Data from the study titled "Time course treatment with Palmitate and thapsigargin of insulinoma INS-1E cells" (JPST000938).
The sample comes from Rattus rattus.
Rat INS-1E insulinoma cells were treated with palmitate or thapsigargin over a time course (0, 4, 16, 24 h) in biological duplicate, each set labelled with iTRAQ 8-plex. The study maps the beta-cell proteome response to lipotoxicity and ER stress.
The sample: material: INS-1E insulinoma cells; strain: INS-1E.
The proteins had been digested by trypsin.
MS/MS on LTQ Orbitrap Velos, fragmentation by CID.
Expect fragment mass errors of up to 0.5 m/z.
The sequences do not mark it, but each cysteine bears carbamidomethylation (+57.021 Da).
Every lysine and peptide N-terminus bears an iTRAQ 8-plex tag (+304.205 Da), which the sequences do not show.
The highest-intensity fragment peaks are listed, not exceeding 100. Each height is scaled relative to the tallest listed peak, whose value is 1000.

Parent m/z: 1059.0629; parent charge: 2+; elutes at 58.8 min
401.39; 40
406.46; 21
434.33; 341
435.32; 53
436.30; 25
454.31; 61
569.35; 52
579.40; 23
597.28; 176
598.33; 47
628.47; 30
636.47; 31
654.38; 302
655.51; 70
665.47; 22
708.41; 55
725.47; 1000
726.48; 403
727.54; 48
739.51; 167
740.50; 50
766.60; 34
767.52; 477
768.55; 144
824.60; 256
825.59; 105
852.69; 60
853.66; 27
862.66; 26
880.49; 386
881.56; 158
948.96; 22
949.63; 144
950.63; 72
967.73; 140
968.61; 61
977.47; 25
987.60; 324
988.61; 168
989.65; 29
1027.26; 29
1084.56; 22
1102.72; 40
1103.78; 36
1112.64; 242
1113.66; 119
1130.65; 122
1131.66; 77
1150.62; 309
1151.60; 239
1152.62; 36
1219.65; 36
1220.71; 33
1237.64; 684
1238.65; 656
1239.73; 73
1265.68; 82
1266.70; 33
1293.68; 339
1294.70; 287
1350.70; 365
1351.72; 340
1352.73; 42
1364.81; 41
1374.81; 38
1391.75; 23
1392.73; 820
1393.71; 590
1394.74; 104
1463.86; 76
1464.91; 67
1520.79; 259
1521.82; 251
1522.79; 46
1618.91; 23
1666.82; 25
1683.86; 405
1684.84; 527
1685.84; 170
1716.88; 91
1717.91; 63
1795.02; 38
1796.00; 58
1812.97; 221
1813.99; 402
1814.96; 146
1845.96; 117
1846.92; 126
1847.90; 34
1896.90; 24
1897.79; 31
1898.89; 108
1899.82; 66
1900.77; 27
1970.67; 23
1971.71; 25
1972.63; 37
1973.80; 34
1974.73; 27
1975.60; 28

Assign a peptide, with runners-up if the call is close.
EYGLLSYYVPQVEPR
Certainty: 0.99

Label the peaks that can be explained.
725.47 y6; 1392.73 b9; 1237.64 y10; 1238.65 y10 isotope; 1393.71 b9 isotope; 1684.84 y14 isotope; 767.52 b4; 1683.86 y14; 726.48 y6 isotope; 880.49 b5; 1350.70 y11; 434.33 b1; 1351.72 y11 isotope; 1293.68 b8; 987.60 y8; 1150.62 y9; 654.38 b3; 1294.70 b8 isotope; 1520.79 y13; 824.60 y7; 1521.82 y13 isotope; 1112.64 b7-H2O; 1151.60 y9 isotope; 597.28 b2; 988.61 y8 isotope; 739.51 a4; 881.56 b5 isotope; 949.63 b6-H2O; 768.55 b4 isotope; 967.73 b6; 1846.92 b13 isotope; 1130.65 b7; 1113.66 b7-H2O isotope; 1845.96 b13; 825.59 y7 isotope; 1716.88 b12; 1265.68 a8; 1131.66 b7 isotope; 1463.86 y12; 950.63 b6-H2O isotope; 655.51 b3 isotope; 1464.91 y12 isotope; 1717.91 b12 isotope; 968.61 b6 isotope; 708.41 y6-NH3; 435.32 b1 isotope; 569.35 a2; 598.33 b2 isotope; 1364.81 a9; 1102.72 a7; 1374.81 b9-H2O; 1219.65 y10-H2O; 636.47 b3-H2O; 628.47 y5; 862.66 b5-H2O; 1666.82 y14-NH3; 579.40 b2-H2O

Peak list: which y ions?
y5, y6, y7, y8, y9, y10, y11, y12, y13 and y14.